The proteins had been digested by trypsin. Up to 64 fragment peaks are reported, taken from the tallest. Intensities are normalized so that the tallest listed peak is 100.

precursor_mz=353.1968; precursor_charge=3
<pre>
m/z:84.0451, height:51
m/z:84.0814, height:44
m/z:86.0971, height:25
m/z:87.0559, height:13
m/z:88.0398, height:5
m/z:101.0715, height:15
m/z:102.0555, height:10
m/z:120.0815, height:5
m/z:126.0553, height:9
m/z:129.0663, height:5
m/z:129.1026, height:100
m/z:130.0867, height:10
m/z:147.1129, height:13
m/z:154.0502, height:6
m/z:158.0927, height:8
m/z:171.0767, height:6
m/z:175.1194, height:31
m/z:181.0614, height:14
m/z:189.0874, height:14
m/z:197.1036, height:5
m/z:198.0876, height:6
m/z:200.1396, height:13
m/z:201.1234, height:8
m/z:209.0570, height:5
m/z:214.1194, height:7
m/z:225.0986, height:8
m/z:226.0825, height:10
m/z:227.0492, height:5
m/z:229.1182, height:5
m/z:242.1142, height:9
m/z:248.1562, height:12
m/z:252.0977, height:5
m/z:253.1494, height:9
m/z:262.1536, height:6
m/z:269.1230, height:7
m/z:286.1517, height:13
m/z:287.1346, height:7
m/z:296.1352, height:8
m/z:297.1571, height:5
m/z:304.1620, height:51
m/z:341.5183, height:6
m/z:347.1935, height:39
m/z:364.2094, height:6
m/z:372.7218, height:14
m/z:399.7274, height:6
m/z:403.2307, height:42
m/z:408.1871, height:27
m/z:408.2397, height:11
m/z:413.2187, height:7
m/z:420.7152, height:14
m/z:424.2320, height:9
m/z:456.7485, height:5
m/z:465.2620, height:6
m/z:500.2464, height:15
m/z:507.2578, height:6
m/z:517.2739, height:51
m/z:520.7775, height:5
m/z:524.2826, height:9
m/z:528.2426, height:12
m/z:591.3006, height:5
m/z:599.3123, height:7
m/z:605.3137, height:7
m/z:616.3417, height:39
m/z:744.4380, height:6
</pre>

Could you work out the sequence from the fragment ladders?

The precursor appears at m/z 353.1968 with charge 3+; its neutral mass is 1056.569 Da.

Reading the y ions from the C-terminus, with water plus a proton (19.018) as the start:
y1 175.1194: +156.1016 = R
y2 304.1620: +129.0426 = E
y3 403.2307: +99.0687 = V
y4 517.2739: +114.0432 = N
y5 616.3417: +99.0678 = V
y6 744.4380: +128.0963 = K
The gap from the last y ion to the whole peptide (MH+) is 313.14, which corresponds to a gap, left open

That gives [313.14 Da]KVNVER; these steps do not settle the rest.

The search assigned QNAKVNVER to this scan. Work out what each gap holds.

Gap 313.14 -> QNA (313.139)
Peptide mass: 1056.568 Da (calculated).

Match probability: 99%
Fragment annotation: 175.1194 (y1) | 304.1620 (y2) | 403.2307 (y3) | 517.2739 (y4) | 616.3417 (y5) | 744.4380 (y6) | 372.7218 (y6^2) | 408.2397 (y7^2) | 465.2620 (y8^2) | 158.0927 (y1-NH3) | 287.1346 (y2-NH3) | 500.2464 (y4-NH3) | 599.3123 (y5-NH3) | 364.2094 (y6-NH3^2) | 399.7274 (y7-NH3^2) | 456.7485 (y8-NH3^2) | 225.0986 (b2-H2O) | 226.0825 (b2-NH3) | 296.1352 (b3-H2O) | 424.2320 (b4-H2O) | 524.2826 (b5-NH3) | 262.1536 (b5-H2O^2) | 101.0715 (a1) | 286.1517 (a3) | 347.1935 (parent-H2O^3) | 200.1396 (internal AK) | 201.1234 (internal VE-CO) | 214.1194 (internal VN) | 229.1182 (internal VE) | 84.0451 (imm E-H2O) | 84.0814 (imm K-NH3) | 87.0559 (imm N) | 102.0555 (imm E)